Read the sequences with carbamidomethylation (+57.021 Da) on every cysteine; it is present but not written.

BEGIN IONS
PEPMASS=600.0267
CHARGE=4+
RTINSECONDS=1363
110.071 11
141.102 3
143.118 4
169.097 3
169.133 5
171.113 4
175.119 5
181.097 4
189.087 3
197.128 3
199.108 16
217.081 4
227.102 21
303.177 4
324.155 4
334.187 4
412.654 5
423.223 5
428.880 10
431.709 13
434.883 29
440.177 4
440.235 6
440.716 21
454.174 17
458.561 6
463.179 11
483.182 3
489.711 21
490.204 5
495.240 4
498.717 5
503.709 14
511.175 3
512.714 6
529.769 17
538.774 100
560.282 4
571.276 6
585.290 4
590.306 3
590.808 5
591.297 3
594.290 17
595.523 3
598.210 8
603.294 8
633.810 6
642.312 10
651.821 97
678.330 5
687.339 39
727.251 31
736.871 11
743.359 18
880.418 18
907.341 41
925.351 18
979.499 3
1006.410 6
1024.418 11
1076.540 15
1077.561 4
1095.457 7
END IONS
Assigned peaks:
mz,ion
175.12,y1
303.18,y2
440.24,y3
571.28,y4
642.31,y5
743.36,y6
880.42,y7
440.72,y7++
1076.54,y9
538.77,y9++
603.29,y10++
651.82,y11++
434.88,y11+++
687.34,y12++
458.56,y12+++
736.87,y13++
217.08,b2
483.18,b4
598.21,b5
727.25,b6
412.65,b7++
925.35,b8
463.18,b8++
1024.42,b9
512.71,b9++
1095.46,b10
431.71,y7-H2O++
529.77,y9-H2O++
594.29,y10-H2O++
678.33,y12-H2O++
907.34,b8-H2O
454.17,b8-H2O++
1006.41,b9-H2O
503.71,b9-H2O++
189.09,a2
595.52,precursor-H2O++++
141.10,int(AP-CO)
143.12,int(VA-CO)
169.10,int(AP)
169.13,int(PV-CO)
171.11,int(VA)
181.10,int(PT-H2O)
197.13,int(PV)
199.11,int(PT)
227.10,int(EP)
324.16,int(PEP)
334.19,int(PVH)
423.22,int(PEPV)
511.18,int(EEHD)
560.28,int(PEPVH)
110.07,Imm-H
ID: SEEHDEPTVAPEPVHTAMHQR
Probability correct: 99%
Theoretical neutral mass: 2396.0815 Da
Mass error: -1.6 ppm
Bond coverage: 17 of 20
Species: Toxoplasma gondii
Neutral mass: 2396.078 Da
Residues whose order the peaks leave open: S1-E2, E3-H4, P13-V14

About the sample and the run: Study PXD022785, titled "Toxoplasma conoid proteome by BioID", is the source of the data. The sample was taken from Toxoplasma gondii RH. Sample details: strain: RH Δku80 TATi; material: tachyzoites; treatment: biotin; dose: 150 µM; time: 24 h; medium: ED1 medium in human foreskin fibroblasts; extract: streptavidin pulldown. Digest: trypsin. Data acquired on Q Exactive.